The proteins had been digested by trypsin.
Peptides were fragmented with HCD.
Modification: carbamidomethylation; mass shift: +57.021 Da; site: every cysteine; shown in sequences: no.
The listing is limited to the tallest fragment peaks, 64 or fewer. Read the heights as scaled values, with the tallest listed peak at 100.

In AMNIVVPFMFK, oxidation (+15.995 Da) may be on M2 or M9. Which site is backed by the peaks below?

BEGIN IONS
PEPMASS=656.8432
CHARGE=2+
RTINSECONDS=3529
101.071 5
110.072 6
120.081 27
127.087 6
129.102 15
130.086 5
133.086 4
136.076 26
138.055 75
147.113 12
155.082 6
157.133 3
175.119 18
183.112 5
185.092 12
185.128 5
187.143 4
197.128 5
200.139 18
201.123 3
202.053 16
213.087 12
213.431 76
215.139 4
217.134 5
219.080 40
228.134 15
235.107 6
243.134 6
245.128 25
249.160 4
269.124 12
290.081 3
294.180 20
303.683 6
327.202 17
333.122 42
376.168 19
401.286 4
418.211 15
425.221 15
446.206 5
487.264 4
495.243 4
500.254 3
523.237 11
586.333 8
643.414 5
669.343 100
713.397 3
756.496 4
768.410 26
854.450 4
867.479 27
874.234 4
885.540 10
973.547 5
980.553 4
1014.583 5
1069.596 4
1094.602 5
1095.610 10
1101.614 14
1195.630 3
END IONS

The peptide is AM(+15.99)NIVVPFMFK; the site is M2. Localization to M2 is in line with b2 at 219.080, b3 at 333.122 and y5 at 669.343; localization to M9 is not.

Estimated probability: 99%
Peak annotations: imm F (120.08) | y1-H2O (129.10) | y1-NH3 (130.09) | y1 (147.11) | b2-CH4SO (155.08) | b2 (219.08) | b3-CH4SO (269.12) | y2 (294.18) | internal NIV (327.20) | b3 (333.12) | internal PFM (376.17) | a4 (418.21) | y3 (425.22) | b4 (446.21) | internal PFMF (523.24) | y5 (669.34) | y6 (768.41) | y7 (867.48) | y9 (1094.60)